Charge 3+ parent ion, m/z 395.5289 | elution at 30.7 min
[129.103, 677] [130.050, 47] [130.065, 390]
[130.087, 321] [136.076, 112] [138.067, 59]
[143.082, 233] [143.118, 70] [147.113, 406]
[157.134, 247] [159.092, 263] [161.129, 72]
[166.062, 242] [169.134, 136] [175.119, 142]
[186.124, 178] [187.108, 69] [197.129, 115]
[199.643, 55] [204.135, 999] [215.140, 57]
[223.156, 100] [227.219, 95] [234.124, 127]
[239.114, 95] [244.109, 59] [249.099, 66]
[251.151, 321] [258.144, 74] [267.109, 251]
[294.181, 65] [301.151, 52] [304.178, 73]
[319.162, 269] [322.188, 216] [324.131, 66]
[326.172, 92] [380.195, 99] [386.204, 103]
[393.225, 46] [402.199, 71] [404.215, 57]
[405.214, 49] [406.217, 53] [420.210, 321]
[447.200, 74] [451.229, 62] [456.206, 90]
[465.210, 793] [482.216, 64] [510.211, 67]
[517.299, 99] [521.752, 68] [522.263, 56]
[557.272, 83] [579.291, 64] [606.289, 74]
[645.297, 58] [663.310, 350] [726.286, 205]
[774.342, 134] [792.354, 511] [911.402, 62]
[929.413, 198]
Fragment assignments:
ion	m/z
y1+ +K	147.113
y2+ +G	204.135
y3+ +D	319.162
y4+ +T	420.210
y5+ +W	606.289
y6+ +G	663.310
y7+ +E	792.354
y8+ +H	929.413
y8++	465.210
y9++ +I	521.752
y10++ +A	557.272
b2+ +AA	143.082
b4+ +IH	393.225
b5+ +E	522.263
b6+ +G	579.291
y1-H2O+	129.103
y1-NH3+	130.087
y2-H2O+	186.124
y2-NH3+	187.108
y3-H2O+	301.151
y4-H2O+	402.199
y6-H2O+	645.297
y7-H2O+	774.342
y8-H2O+	911.402
y8-H2O++	456.206
b9-H2O++	482.216
internal IH-CO	223.156
internal HE-CO	239.114
internal GW	244.109
internal HE-H2O	249.099
internal IH	251.151
internal HE	267.109
internal AIH	322.188
internal HEG	324.131
internal IHE	380.195
internal AIHE	451.229
internal HEGW	510.211
immonium W	159.092
Ranking:
1. AAIHEGWTDGK	0.99
Modified residues: none; Molecular formula: C52H77N15O17; Backbone bonds with an ion: 10 of 10; Protein's organism: Danio rerio; Stretches of unproven order: none

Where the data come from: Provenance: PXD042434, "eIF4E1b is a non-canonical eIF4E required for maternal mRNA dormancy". The sample is from Danio rerio. Proteolysis: trypsin. Precursor fragmentation: HCD.